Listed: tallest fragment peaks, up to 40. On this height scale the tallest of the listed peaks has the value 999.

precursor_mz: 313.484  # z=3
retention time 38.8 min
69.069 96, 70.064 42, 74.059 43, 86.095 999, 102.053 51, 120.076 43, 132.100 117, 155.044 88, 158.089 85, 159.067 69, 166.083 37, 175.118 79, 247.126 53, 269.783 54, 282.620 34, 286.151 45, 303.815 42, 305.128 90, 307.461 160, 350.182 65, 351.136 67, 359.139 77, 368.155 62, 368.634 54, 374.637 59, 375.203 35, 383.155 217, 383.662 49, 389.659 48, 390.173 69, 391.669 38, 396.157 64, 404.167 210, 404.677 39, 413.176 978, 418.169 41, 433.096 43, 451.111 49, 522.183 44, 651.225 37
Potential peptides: unknown

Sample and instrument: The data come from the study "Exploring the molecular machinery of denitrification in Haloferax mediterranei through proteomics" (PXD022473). The sample comes from Haloferax mediterranei ATCC 33500. Sample conditions: strain: R-4 (ATCC 33500); material: membrane fraction (detergent micelles); genotype: wild type; treatment: anaerobic with 50 mM nitrate (denitrifying); time: 6 days anaerobic incubation; medium: 20% salt water with 0.5% yeast extract; extract: Triton X-100 solubilised membrane proteins; method: reversed-phase peptide LC, positive ESI QTOF, Auto MS/MS. The proteins were cleaved with trypsin. The spectra were recorded with CID fragmentation.